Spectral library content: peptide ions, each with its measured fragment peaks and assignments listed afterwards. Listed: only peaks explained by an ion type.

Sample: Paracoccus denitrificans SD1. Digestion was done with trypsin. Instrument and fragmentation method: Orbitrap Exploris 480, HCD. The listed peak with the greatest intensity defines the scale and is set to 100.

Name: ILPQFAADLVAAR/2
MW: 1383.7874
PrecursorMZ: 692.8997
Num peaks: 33
101.071 3 imm Q
120.081 2 imm F
175.119 6 y1
198.124 17 internal-PQ-CO
199.180 27 a2
213.160 2 internal-LV
226.118 86 internal-PQ
227.175 8 b2
246.156 3 y2
248.139 2 internal-QF-CO
276.134 1 internal-QF
300.166 1 y3-NH3
317.193 8 y3
339.203 1 internal-LPQ
373.186 20 internal-PQF
416.266 6 y4
444.223 7 internal-PQFA
515.263 4 internal-PQFAA
522.285 14 y10-H2O^2+
529.346 20 y5
531.288 5 y10^2+
570.814 2 y11-H2O^2+
571.303 22 y11-NH3^2+
579.816 93 y11^2+
630.287 4 internal-PQFAAD
636.360 4 y12^2+
644.372 14 y6
715.408 27 y7
786.446 46 y8
933.514 100 y9
1044.547 8 y10-NH3
1061.575 16 y10
1158.625 39 y11
Match probability: 0.99

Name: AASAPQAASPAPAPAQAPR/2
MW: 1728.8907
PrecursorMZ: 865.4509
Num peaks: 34
143.081 2 b2
169.096 1 internal-AP
175.120 2 y1
212.103 11 b3-H2O
226.119 18 internal-PQ
230.114 8 b3
255.145 3 y2-NH3
272.171 3 y2
283.140 12 b4-H2O
297.156 21 internal-APQ
301.151 2 b4
368.193 17 internal-APQA
380.193 2 b5-H2O
455.226 16 internal-PQAAS
508.254 9 b6-H2O
526.262 8 b6
579.288 8 b7-H2O
597.300 8 b7
639.359 17 y6
650.322 3 b8-H2O
668.335 6 b8
706.864 6 y15-NH3^2+
715.382 32 y15^2+
737.361 3 b9-H2O
755.371 3 b9
807.448 28 y8
878.487 2 y9
923.450 2 b11
975.537 100 y10
1062.566 42 y11
1133.606 27 y12
1204.643 17 y13
1332.702 2 y14
1429.765 21 y15
Match probability: 0.99